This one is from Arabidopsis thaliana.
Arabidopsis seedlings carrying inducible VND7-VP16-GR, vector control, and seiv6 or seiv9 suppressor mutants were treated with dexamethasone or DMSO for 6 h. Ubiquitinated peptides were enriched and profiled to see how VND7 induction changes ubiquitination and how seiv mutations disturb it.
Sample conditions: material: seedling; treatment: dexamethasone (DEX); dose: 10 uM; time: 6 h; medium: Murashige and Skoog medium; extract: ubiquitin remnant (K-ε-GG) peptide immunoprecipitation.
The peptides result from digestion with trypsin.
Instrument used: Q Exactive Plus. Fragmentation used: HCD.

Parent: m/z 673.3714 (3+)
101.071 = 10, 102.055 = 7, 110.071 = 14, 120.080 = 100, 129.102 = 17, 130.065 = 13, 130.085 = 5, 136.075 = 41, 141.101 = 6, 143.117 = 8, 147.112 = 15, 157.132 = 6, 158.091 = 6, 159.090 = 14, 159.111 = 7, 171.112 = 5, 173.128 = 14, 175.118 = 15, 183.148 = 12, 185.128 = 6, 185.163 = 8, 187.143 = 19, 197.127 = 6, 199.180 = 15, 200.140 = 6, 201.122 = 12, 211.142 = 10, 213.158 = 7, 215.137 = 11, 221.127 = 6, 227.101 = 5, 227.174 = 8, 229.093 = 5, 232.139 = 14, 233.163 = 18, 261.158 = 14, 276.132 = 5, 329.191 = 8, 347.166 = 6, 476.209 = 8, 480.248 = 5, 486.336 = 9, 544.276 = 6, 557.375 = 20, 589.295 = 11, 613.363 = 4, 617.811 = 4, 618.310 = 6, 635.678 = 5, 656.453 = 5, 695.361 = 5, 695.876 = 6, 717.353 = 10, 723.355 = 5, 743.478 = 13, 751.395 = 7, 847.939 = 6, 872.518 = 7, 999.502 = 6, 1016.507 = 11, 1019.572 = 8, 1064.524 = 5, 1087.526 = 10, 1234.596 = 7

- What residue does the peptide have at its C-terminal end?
  R, arginine.

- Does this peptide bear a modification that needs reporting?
  The answer is no.

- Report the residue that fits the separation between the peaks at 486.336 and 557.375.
  That is a gap of 71.039, so it matches alanine (A) (residue mass 71.037).

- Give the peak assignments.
  - y1, 175.12
- y4, 486.34
- y5, 557.38
- y6, 656.45
- y7, 743.48
- y8, 872.52
- y9, 1019.57
- b6, 723.36
- b8, 999.50
- y1-17, 158.09
- a6, 695.36
- immonium E, 102.06
- immonium H, 110.07
- immonium F, 120.08
- immonium Y, 136.08

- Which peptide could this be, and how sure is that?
  NPIFNHYLFESVAVLVR
Assignment confidence: highly likely, 90%

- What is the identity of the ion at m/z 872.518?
  Assignment for m/z 872.518: y8, i.e. the last 8 residues (ESVAVLVR), charge 1+.

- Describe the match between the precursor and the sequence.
  theoretical_mz=673.3668; error=+6.9 ppm.

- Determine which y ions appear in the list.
  y1, y4, y5, y6, y7, y8 and y9.